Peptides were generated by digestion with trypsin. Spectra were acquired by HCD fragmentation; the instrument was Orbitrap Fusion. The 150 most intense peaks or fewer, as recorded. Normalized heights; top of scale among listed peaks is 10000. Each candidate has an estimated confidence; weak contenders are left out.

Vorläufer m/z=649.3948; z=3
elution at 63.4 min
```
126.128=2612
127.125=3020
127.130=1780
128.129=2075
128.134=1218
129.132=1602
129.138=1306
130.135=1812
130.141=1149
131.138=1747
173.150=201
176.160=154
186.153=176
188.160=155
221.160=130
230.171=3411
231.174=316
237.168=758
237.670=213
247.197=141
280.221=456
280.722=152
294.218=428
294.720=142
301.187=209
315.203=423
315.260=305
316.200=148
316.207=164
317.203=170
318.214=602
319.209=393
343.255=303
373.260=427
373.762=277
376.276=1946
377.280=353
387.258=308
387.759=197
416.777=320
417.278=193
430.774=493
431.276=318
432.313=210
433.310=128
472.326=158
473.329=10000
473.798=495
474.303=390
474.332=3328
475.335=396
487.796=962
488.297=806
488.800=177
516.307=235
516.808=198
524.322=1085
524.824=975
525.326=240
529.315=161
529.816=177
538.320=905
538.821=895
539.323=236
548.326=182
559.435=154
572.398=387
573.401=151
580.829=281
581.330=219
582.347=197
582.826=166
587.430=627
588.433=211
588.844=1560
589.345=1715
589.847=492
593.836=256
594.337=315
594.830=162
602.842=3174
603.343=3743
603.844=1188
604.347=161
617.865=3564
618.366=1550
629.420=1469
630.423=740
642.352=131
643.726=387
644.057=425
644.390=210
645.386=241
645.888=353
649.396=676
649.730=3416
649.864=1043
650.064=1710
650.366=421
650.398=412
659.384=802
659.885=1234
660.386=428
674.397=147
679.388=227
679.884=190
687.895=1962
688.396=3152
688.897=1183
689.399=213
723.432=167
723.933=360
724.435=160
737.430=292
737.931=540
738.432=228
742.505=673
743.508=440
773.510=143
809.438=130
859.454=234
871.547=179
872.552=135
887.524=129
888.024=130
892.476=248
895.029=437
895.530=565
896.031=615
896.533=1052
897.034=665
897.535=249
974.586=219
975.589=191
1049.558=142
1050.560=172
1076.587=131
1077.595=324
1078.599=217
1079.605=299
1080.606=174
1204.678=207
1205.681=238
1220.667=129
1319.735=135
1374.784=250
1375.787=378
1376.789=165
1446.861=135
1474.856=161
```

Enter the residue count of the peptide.
Peptide length = 11 residues.

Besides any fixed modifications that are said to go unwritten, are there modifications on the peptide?
The answer is yes: a TMT 6/10/11-plex tag on the N-terminus, a TMT 6/10/11-plex tag on K1 and a TMT 6/10/11-plex tag on K11.

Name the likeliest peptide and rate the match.
(+229.16)-K(+229.16)WSNTELGVPK(+229.16), probability 99%

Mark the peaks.
m/z 126.13: reporter
m/z 127.13: reporter
m/z 127.13: reporter
m/z 128.13: reporter
m/z 128.13: reporter
m/z 129.13: reporter
m/z 129.14: reporter
m/z 130.14: reporter
m/z 130.14: reporter
m/z 131.14: reporter
m/z 230.17: cleaved tag
m/z 231.17: cleaved tag 13C
m/z 237.17: y2(2+)
m/z 237.67: y2(2+) 13C
m/z 294.22: b1(2+)
m/z 294.72: b1(2+) 13C
m/z 376.28: y1
m/z 377.28: y1 13C
m/z 387.26: b2(2+)
m/z 387.76: b2(2+) 13C
m/z 430.77: b3(2+)
m/z 431.28: b3(2+) 13C
m/z 473.33: y2
m/z 474.33: y2 13C
m/z 475.34: y2 13C2
m/z 487.80: b4(2+)
m/z 488.30: b4(2+) 13C
m/z 488.80: b4(2+) 13C2
m/z 529.32: b5-18(2+)
m/z 529.82: b5-18(2+) 13C
m/z 538.32: b5(2+)
m/z 538.82: b5(2+) 13C
m/z 539.32: b5(2+) 13C2
m/z 559.44: a1
m/z 572.40: y3
m/z 573.40: y3 13C
m/z 587.43: b1
m/z 588.43: b1 13C
m/z 593.84: b6-18(2+)
m/z 594.34: b6-18(2+) 13C
m/z 602.84: b6(2+)
m/z 603.34: b6(2+) 13C
m/z 603.84: b6(2+) 13C2
m/z 604.35: b6(2+) 13C3
m/z 629.42: y4
m/z 630.42: y4 13C
m/z 643.73: p-17(3+)
m/z 644.06: p-17(3+) 13C
m/z 644.39: p-17(3+) 13C2
m/z 649.40: p(3+)
m/z 659.38: b7(2+)
m/z 659.89: b7(2+) 13C
m/z 660.39: b7(2+) 13C2
m/z 679.39: b8-17(2+)
m/z 679.88: b8-17(2+) 13C
m/z 687.90: b8(2+)
m/z 688.40: b8(2+) 13C
m/z 688.90: b8(2+) 13C2
m/z 689.40: b8(2+) 13C3
m/z 737.43: b9(2+)
m/z 742.51: y5
m/z 743.51: y5 13C
m/z 773.51: b2
m/z 871.55: y6
m/z 872.55: y6 13C
m/z 974.59: b4
m/z 975.59: b4 13C
m/z 1204.68: b6
m/z 1205.68: b6 13C
m/z 1374.78: b8
m/z 1375.79: b8 13C
m/z 1376.79: b8 13C2